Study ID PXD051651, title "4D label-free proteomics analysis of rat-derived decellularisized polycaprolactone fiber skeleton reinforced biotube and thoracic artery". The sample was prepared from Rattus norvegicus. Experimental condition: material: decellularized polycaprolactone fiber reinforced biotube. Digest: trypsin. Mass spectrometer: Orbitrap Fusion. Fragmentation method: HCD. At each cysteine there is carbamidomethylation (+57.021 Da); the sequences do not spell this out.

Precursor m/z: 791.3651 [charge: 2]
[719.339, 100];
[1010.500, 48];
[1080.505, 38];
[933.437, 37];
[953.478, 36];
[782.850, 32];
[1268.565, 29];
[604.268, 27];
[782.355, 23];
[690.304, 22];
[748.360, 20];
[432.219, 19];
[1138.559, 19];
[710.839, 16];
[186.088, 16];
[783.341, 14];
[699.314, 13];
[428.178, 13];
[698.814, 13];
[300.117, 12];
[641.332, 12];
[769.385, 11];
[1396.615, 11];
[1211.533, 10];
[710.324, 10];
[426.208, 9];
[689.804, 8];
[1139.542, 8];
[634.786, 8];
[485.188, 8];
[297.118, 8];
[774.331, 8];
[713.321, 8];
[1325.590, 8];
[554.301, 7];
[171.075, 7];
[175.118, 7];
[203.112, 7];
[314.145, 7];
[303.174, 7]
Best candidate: GQQGM[Oxidation]FGQKGDEGAR
Estimated probability: 90%
Theoretical neutral mass: 1580.7002 Da | Precursor error: +9.8 ppm | Matched intensity: 36%
What each peak is: 175.12 -> y1+ | 186.09 -> b2+ | 297.12 -> b3-NH3+ | 303.17 -> y3+ | 314.15 -> b3+ | 432.22 -> y4+ | 604.27 -> y6+ | 634.79 -> y12++ | 689.80 -> y13-H2O++ | 690.30 -> y13-NH3++ | 698.81 -> y13++ | 699.31 -> y13++ isotope | 782.36 -> precursor-H2O++ | 782.85 -> precursor-NH3++ | 1211.53 -> y11+ | 1268.57 -> y12+ | 1396.62 -> y13+